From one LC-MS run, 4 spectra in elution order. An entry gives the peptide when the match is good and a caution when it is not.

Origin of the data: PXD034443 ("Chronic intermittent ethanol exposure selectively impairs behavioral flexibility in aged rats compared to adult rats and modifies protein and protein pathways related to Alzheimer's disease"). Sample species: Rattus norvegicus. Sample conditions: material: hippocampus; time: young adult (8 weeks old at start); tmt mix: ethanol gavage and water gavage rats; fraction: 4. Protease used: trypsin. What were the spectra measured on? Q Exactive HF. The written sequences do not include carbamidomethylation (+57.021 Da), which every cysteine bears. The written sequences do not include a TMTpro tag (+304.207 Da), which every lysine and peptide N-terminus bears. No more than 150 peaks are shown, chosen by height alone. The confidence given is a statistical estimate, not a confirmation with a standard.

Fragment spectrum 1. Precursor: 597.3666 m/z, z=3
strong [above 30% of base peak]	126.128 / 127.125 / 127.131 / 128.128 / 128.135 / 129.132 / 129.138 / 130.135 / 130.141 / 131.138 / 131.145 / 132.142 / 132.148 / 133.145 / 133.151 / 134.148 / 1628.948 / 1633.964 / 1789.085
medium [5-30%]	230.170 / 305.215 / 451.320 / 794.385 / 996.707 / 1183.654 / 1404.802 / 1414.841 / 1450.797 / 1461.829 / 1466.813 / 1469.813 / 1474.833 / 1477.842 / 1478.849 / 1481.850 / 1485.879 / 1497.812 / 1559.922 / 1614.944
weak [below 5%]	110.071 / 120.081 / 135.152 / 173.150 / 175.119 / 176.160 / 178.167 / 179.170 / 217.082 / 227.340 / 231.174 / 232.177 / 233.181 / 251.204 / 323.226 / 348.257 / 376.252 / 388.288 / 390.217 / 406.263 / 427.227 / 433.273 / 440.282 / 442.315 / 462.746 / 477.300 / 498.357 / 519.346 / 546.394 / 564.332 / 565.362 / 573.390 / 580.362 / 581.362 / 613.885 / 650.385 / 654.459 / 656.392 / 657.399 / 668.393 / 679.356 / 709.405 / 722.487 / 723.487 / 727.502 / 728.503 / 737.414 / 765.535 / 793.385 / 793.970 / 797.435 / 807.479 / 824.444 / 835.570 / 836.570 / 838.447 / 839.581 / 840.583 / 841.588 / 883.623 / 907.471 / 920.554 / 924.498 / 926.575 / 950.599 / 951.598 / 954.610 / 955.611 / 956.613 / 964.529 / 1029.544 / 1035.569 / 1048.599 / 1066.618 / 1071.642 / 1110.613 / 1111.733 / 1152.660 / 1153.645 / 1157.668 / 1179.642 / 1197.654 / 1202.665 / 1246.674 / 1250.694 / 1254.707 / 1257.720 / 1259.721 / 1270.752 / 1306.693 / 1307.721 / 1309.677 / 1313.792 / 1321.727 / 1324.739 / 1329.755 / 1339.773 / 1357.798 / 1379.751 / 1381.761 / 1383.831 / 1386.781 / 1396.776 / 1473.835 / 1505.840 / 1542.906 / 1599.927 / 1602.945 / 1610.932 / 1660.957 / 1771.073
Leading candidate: ATSDDIKK
Certainty: highly likely
Modifications: only the fixed ones; Elemental formula: C60[13C]21H139N13[15N]6O24; Precursor mass error: +0.7 ppm; Intensity explained: 58%; Bond coverage: 7 of 7; Source protein: DnaJ homolog subfamily C member 5 (Dnajc5, P60905)
Explained peaks:
tag reporter 126.128
tag reporter 127.125
tag reporter 127.131
tag reporter 128.128
tag reporter 128.135
tag reporter 129.132
tag reporter 129.138
tag reporter 130.135
tag reporter 130.141
tag reporter 131.138
tag reporter 131.145
tag reporter 132.142
tag reporter 132.148
tag reporter 133.145
tag reporter 133.151
tag reporter 134.148
tag reporter 135.152
tag ion 305.215
a1 348.257
b1 376.252
y2²⁺ 442.315
y1 451.320
b2 477.300
b3 564.332
y5²⁺ 613.885
y6²⁺ 657.399
b4 679.356
b5 794.385
y2 883.623
b6 907.471
y3 996.707
y4 1111.733
y6 1313.792
b7 1339.773
y7 1414.841

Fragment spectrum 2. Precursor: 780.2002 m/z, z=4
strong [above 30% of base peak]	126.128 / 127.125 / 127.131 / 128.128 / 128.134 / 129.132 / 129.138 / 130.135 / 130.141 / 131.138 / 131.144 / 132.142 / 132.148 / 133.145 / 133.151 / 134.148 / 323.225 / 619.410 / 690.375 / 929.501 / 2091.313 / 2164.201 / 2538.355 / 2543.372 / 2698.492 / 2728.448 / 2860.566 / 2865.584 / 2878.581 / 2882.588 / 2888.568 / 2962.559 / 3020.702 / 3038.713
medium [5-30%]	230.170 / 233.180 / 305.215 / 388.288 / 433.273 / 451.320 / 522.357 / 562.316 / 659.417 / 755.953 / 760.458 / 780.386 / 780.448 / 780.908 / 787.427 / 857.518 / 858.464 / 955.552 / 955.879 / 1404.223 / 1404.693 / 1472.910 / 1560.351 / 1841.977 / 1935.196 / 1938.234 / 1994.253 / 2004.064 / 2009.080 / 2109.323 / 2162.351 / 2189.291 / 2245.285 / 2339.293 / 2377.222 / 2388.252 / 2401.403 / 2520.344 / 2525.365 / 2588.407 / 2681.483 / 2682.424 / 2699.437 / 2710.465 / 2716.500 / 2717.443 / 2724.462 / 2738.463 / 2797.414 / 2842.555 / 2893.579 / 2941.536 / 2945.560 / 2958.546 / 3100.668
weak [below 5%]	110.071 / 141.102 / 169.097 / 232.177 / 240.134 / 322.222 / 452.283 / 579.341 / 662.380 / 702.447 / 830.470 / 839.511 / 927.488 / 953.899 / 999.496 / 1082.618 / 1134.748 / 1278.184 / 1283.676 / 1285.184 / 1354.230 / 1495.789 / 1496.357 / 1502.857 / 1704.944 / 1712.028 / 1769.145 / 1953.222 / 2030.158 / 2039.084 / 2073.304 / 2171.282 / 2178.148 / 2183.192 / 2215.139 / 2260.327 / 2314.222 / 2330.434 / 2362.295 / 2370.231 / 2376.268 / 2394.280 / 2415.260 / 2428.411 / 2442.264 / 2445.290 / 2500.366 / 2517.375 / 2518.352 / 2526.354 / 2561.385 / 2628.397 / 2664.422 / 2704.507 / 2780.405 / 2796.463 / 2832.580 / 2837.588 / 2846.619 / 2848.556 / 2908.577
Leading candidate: QEQPAAPGPATTKKT[Phospho]PAK
Certainty: more likely than not
Lower-ranked matches: QEQPAAPGPAT[Phospho]TKKTPAK (less likely); QEQPAAPGPATT[Phospho]KKTPAK (less likely)
Same sequence; the site is what is uncertain.
Source protein: Cell cycle exit and neuronal differentiation protein 1 (Cend1, Q5FVI4)
Explained peaks, taking the likeliest candidate:
tag reporter 126.128
tag reporter 127.125
tag reporter 127.131
tag reporter 128.128
tag reporter 128.134
tag reporter 129.132
tag reporter 129.138
tag reporter 130.135
tag reporter 130.141
tag reporter 131.138
tag reporter 131.144
tag reporter 132.142
tag reporter 132.148
tag reporter 133.145
tag reporter 133.151
tag reporter 134.148
internal-PAA 240.134
tag ion 305.215
b1 433.273
y1 451.320
y2 522.357
b2 562.316
y3 619.410
a3 662.380
b3 690.375
y4-H3PO4 702.447
b4 787.427
a5 830.470
b5 858.464
b6 929.501
y5-H3PO4 1134.748
y8-H3PO4 1769.145
y11-H3PO4 1994.253
y12-H3PO4 2091.313
y13-H3PO4 2162.351
y12-H2O 2171.282
y12 2189.291
y13 2260.327
y15-H3PO4 2330.434
b15-H3PO4 2401.403
y15 2428.411

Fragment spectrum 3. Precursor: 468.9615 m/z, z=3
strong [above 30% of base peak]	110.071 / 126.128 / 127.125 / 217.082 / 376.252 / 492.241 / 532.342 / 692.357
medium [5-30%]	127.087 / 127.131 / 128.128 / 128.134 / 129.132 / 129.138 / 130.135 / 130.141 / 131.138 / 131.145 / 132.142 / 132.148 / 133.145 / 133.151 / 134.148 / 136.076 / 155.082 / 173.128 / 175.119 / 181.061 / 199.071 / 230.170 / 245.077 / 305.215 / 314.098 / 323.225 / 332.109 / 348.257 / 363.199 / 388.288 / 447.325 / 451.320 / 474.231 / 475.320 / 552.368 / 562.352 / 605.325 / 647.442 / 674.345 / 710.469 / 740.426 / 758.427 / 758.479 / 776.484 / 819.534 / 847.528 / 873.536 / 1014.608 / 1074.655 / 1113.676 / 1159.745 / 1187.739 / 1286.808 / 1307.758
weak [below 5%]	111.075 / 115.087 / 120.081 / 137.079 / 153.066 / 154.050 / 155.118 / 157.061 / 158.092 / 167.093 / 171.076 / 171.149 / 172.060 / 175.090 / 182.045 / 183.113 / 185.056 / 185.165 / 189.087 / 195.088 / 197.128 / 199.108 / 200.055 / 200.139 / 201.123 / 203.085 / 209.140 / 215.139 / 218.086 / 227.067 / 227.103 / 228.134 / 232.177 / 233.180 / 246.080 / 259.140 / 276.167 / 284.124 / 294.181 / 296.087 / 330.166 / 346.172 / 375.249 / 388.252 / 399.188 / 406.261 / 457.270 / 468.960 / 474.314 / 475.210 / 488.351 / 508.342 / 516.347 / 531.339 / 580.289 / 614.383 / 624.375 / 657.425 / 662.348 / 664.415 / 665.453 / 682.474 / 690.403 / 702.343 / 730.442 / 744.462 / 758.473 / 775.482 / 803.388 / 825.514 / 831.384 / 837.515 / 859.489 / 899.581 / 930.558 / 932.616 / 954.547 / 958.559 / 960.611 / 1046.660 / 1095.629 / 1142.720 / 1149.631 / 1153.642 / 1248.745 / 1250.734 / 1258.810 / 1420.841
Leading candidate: AVGPE[Dehydrated]ITK
Certainty: about even
Lower-ranked matches: AVGPEIT[Dehydrated]K (less likely)
Same sequence; the site is what is uncertain.
Source protein: Protein phosphatase 2 scaffold subunit A alpha (Ppp2r1a, A0ABK0M661)
Explained peaks, taking the likeliest candidate:
tag reporter 126.128
tag reporter 127.125
tag reporter 127.131
tag reporter 128.128
tag reporter 128.134
tag reporter 129.132
tag reporter 129.138
tag reporter 130.135
tag reporter 130.141
tag reporter 131.138
tag reporter 131.145
tag reporter 132.142
tag reporter 132.148
tag reporter 133.145
tag reporter 133.151
tag reporter 134.148
tag ion 305.215
a1 348.257
b1 376.252
a2 447.325
y1 451.320
y6-NH3²⁺ 457.270
precursor³⁺ 468.960
b2 475.320
b3 532.342
y2 552.368
y3-H2O 647.442
y3 665.453
b5 740.426
y4-H2O 758.473
y4 776.484
y5 873.536
y6 930.558

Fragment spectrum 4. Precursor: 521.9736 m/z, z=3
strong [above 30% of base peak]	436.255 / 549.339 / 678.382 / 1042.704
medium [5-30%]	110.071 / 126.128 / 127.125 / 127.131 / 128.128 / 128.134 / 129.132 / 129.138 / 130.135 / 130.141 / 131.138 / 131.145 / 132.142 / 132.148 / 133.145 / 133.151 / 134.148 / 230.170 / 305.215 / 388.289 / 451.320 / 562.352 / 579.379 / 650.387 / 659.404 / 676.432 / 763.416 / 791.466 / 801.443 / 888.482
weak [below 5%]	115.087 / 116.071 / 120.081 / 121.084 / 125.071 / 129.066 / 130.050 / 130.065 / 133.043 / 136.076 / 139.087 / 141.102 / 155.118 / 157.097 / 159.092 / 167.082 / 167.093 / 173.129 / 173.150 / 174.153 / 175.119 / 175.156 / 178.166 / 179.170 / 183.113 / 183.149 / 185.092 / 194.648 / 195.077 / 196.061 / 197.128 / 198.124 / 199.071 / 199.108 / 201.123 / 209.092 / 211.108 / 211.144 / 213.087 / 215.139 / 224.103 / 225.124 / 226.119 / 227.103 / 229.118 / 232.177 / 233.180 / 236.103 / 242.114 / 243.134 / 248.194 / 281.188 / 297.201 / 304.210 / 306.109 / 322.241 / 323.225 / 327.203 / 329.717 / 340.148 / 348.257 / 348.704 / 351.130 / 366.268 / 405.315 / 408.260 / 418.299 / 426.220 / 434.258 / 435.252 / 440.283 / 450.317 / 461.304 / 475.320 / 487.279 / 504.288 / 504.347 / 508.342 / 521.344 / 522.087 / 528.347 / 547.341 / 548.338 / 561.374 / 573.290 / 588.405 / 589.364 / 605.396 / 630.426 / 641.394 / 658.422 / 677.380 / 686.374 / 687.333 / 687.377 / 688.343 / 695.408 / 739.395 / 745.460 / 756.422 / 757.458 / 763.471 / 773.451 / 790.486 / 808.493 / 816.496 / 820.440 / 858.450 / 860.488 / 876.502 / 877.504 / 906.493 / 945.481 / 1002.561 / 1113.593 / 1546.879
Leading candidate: MLEID[Dehydrated]PQK
Certainty: highly likely
Modifications: dehydration on D5; Elemental formula: C58[13C]14H120N12[15N]4O19S; Precursor mass error: +0.1 ppm; Intensity explained: 69%; Bond coverage: 7 of 7; Source protein: Acetyl-CoA acetyltransferase, mitochondrial (Acat1, P17764)
Explained peaks:
tag reporter 126.128
tag reporter 127.125
tag reporter 127.131
tag reporter 128.128
tag reporter 128.134
tag reporter 129.132
tag reporter 129.138
tag reporter 130.135
tag reporter 130.141
tag reporter 131.138
tag reporter 131.145
tag reporter 132.142
tag reporter 132.148
tag reporter 133.145
tag reporter 133.151
tag reporter 134.148
internal-D[Dehydrated]P-CO 167.082
internal-ID[Dehydrated]-CO 183.113
internal-D[Dehydrated]P 195.077
internal-PQ-CO 198.124
internal-ID[Dehydrated] 211.108
internal-LE-CO 215.139
internal-LE-H2O 225.124
internal-PQ 226.119
internal-LE 243.134
tag ion 305.215
internal-EID[Dehydrated] 340.148
a1 408.260
y5-NH3²⁺ 435.252
b1 436.255
y1 451.320
b2 549.339
y2-NH3 562.352
y2 579.379
a3 650.387
y3-H2O 658.422
y3-NH3 659.404
y3 676.432
b3 678.382
y4-NH3 756.422
a4 763.471
y4 773.451
b4 791.466
a5 860.488
b5 888.482
b7 1113.593